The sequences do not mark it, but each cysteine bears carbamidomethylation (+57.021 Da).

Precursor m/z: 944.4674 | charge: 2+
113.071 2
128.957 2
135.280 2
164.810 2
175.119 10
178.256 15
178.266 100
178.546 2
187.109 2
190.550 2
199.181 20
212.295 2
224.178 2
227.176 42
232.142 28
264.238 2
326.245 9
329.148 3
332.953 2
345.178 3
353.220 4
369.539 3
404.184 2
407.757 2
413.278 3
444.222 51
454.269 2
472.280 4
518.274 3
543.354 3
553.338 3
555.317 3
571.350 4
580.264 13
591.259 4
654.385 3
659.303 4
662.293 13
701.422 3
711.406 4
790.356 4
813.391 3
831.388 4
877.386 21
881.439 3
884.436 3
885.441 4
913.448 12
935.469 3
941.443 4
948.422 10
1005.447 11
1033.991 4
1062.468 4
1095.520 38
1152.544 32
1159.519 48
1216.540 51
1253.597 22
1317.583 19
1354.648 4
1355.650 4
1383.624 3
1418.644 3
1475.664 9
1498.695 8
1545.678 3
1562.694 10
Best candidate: LLVSGTTGPGGASQAM(ox)PDGR, very strong
Modified residues: oxidation on M16 | Elemental formula: C77H130N24O29S | Mass error: +2.4 ppm | Explained intensity: 73% | Bond coverage: 17 of 19 | Organism: Rhizobium etli | Precursor neutral mass: 1886.920 Da | Residues whose order the peaks leave open: P17-D18
Matched peaks: 175.119 y1, 187.109 VS internal, 199.181 a2, 227.176 b2, 232.142 y2, 326.245 b3, 345.178 VSGT internal, 413.278 b4, 444.222 y4, 543.354 a6, 553.338 b6-H2O, 571.350 b6, 580.264 y12++, 591.259 y5, 654.385 b7-H2O, 659.303 y14++, 662.293 y6, 711.406 b8-H2O, 790.356 y7, 813.391 y8-CH4SO, 831.388 y18++, 877.386 y8, 935.469 precursor-H2O++, 941.443 y10-CH4SO, 948.422 y9, 1005.447 y10, 1062.468 y11, 1095.520 y12-CH4SO, 1152.544 y13-CH4SO, 1159.519 y12, 1216.540 y13, 1253.597 y14-CH4SO, 1317.583 y14, 1354.648 y15-CH4SO, 1355.650 y15-CH4SO iso1, 1418.644 y15, 1475.664 y16, 1498.695 y17-CH4SO, 1545.678 y17-NH3, 1562.694 y17

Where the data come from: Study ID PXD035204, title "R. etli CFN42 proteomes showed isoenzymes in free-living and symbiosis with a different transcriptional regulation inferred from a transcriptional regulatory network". The sample under study is from Rhizobium etli CFN 42. Sample details: strain: CFN42; material: bacteroids from root nodules; setting: symbiosis with Phaseolus vulgaris; time: 18 days post-inoculation. Digested with trypsin. Tandem mass spectra were obtained on LTQ by means of HCD fragmentation.